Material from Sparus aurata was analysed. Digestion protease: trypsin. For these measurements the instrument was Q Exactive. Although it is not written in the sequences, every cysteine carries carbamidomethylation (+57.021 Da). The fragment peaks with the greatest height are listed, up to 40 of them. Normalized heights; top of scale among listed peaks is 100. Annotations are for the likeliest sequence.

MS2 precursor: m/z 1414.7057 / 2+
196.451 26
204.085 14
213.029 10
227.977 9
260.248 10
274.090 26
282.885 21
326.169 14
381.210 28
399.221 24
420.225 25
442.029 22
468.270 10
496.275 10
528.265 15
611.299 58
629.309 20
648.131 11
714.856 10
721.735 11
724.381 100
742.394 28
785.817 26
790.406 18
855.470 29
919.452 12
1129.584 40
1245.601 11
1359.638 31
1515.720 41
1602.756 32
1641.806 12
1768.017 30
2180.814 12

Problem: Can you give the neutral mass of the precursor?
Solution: In daltons, 2827.397, from (m/z − 1.00728) × 2.

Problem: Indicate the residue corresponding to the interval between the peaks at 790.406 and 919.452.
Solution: The spacing comes out at 129.046. That corresponds to glutamate (E), residue mass 129.043.

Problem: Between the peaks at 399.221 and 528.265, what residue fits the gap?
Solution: The residue matching the gap of 129.044 is glutamate (E), residue mass 129.043.

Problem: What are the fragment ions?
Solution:
- y3 +CLK, 420.225
- y6 +ELQ, 790.406
- y7 +E, 919.452
- y9 +PI, 1129.584
- y11 +DD, 1359.638
- y13 +GV, 1515.720
- y14 +S, 1602.756
- b4, 399.221
- b5 +E, 528.265
- b6 +T, 629.309
- b7 +L, 742.394
- b8 +L, 855.470
- b4-H2O, 381.210
- b6-H2O, 611.299
- b7-H2O, 724.381
- internal DPI, 326.169

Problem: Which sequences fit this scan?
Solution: [Acetyl]-AATIETLLEEISGVDDPIEELQCLK (high)

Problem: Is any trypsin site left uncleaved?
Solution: The peptide contains none.

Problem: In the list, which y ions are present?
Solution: y3, y6, y7, y9, y11, y13 and y14.

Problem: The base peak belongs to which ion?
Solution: The ion at m/z 724.381 is b7-H2O, corresponding to the first 7 residues (AATIETL), charge 1+ after loss of water.

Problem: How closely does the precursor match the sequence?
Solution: Referenced to the computed m/z of 1414.7097, the error is -2.8 ppm.